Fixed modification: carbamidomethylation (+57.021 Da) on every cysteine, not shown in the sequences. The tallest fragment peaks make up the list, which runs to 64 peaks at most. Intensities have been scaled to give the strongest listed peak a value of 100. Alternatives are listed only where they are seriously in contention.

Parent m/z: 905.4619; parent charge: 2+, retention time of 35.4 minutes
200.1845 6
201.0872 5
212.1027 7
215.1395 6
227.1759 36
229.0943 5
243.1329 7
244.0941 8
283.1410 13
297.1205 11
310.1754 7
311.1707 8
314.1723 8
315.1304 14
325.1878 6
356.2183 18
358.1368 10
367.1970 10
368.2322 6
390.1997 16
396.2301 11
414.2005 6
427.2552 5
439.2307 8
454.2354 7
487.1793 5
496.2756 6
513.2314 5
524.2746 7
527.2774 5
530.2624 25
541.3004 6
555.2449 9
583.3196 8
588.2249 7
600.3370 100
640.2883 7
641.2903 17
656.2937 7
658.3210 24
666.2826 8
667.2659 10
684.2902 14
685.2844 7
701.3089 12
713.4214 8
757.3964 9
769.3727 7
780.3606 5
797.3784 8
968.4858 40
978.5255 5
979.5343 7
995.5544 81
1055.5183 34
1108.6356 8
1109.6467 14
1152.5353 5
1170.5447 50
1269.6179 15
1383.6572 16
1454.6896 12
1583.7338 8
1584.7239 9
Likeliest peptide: unknown
Observed mass: 1808.909 Da

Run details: Species sampled: Galleria mellonella. Conditions of this sample: material: saliva; time: larva; medium: beeswax. The proteins had been digested by trypsin. The spectra were recorded on Q Exactive HF.